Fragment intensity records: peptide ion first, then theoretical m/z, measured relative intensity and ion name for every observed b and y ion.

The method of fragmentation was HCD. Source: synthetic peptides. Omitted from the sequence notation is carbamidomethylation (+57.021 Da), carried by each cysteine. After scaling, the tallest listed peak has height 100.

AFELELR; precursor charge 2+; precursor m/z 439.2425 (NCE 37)
[
659.372 <100.0> (y5)
530.330 <67.8> (y4)
288.203 <60.9> (y2)
175.119 <43.2> (y1)
219.113 <22.6> (b2)
417.246 <18.6> (y3)
806.441 <12.4> (y6)
]

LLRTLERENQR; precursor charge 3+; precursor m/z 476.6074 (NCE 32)
[
523.273 <100.0> (y8^2+)
351.686 <80.5> (y5^2+)
175.119 <66.2> (y1)
627.352 <54.9> (b10^2+)
546.263 <52.4> (y4)
563.322 <48.0> (b9^2+)
417.220 <43.4> (y3)
441.780 <33.4> (b7^2+)
726.451 <31.8> (b6)
472.749 <23.7> (y7^2+)
506.301 <21.3> (b8^2+)
597.408 <20.6> (b5)
227.175 <18.4> (b2)
383.277 <18.2> (b3)
303.178 <14.6> (y2)
484.324 <13.9> (b4)
601.323 <8.2> (y9^2+)
416.207 <7.8> (y6^2+)
363.729 <3.1> (b6^2+)
242.666 <2.6> (b4^2+)
657.865 <2.5> (y10^2+)
273.635 <2.4> (y4^2+)
299.208 <1.8> (b5^2+)
]

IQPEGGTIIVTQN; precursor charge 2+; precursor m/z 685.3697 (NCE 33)
[
242.150 <100.0> (b2)
133.061 <96.3> (y1)
261.119 <84.5> (y2)
362.167 <81.2> (y3)
796.420 <61.3> (b8)
909.504 <41.8> (b9)
683.336 <27.5> (b7)
461.235 <21.2> (y4)
574.320 <14.8> (y5)
1008.572 <14.1> (b10)
1128.589 <11.0> (y11)
582.288 <6.2> (b6)
]

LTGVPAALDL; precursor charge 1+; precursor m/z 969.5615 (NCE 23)
[
599.340 <100.0> (y6)
723.440 <19.4> (b8)
610.356 <13.7> (b7)
838.467 <10.0> (b9)
539.319 <5.0> (b6)
755.430 <3.9> (y8)
371.229 <3.6> (b4)
698.408 <1.7> (y7)
856.477 <1.1> (y9)
431.250 <0.8> (y4)
272.160 <0.6> (b3)
247.129 <0.3> (y2)
215.139 <0.3> (b2)
502.287 <0.2> (y5)
360.213 <0.1> (y3)
]

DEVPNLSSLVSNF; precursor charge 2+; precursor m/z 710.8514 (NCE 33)
[
245.077 <100.0> (b2)
166.086 <21.2> (y1)
280.129 <13.4> (y2)
367.161 <11.3> (y3)
344.145 <10.5> (b3)
668.325 <6.6> (b6)
1077.557 <6.4> (y10)
955.473 <3.9> (b9)
466.230 <3.1> (y4)
842.389 <2.3> (b8)
755.357 <2.2> (b7)
579.314 <1.4> (y5)
1054.542 <1.3> (b10)
]

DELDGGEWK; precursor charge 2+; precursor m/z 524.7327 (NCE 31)
[
245.077 <100.0> (b2)
691.305 <97.4> (y6)
804.389 <91.6> (y7)
576.278 <60.1> (y5)
333.192 <37.7> (y2)
147.113 <10.1> (y1)
358.161 <6.6> (b3)
519.256 <6.0> (y4)
462.235 <5.6> (y3)
402.698 <3.1> (y7^2+)
473.188 <2.2> (b4)
346.156 <1.2> (y6^2+)
]

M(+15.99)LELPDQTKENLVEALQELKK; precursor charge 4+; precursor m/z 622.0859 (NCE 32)
[
661.697 <100.0> (y17^3+)
958.557 <75.2> (y8)
261.127 <50.2> (b2)
390.169 <45.5> (b3)
645.393 <37.9> (y5)
829.514 <37.7> (y7)
992.042 <34.6> (y17^2+)
758.477 <28.1> (y6)
699.391 <27.8> (y18^3+)
503.253 <22.4> (b4)
658.314 <22.2> (b11^2+)
517.334 <17.9> (y4)
415.261 <15.7> (y7^2+)
147.113 <15.6> (y1)
479.782 <13.7> (y8^2+)
275.208 <12.8> (y2)
714.856 <12.2> (b12^2+)
379.742 <12.1> (y6^2+)
388.292 <11.6> (y3)
1057.625 <11.3> (y9)
943.515 <10.2> (y16^2+)
742.406 <9.1> (y19^3+)
821.972 <8.6> (y14^2+)
529.316 <8.1> (y9^2+)
771.448 <8.1> (y13^2+)
886.002 <6.2> (y15^2+)
707.401 <6.0> (y12^2+)
780.410 <4.7> (b20^3+)
601.292 <4.3> (b10^2+)
591.004 <3.9> (y15^3+)
764.390 <3.3> (b13^2+)
323.200 <2.5> (y5^2+)
780.100 <2.5> (y20^3+)
642.880 <2.3> (y11^2+)
828.911 <2.1> (b14^2+)
864.430 <2.1> (b15^2+)
585.858 <1.9> (y10^2+)
548.317 <1.7> (y14^3+)
]

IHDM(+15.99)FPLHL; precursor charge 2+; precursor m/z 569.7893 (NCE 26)
[
513.247 <100.0> (y8^2+)
888.428 <52.3> (y7)
251.150 <44.9> (b2)
504.242 <36.6> (b8^2+)
870.418 <29.4> (b7)
269.161 <27.5> (y2)
479.298 <12.4> (y4)
660.281 <11.6> (b5)
757.334 <11.6> (b6)
366.177 <8.4> (b3)
773.401 <7.2> (y6)
626.366 <5.3> (y5)
1025.487 <2.9> (y8)
382.245 <1.9> (y3)
132.102 <0.9> (y1)
]

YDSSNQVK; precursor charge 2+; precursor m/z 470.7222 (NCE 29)
[
662.347 <100.0> (y6)
777.374 <74.1> (y7)
279.098 <41.9> (b2)
575.315 <14.7> (y5)
147.113 <10.8> (y1)
488.283 <8.1> (y4)
246.181 <5.3> (y2)
374.240 <2.0> (y3)
366.130 <1.4> (b3)
331.677 <1.2> (y6^2+)
]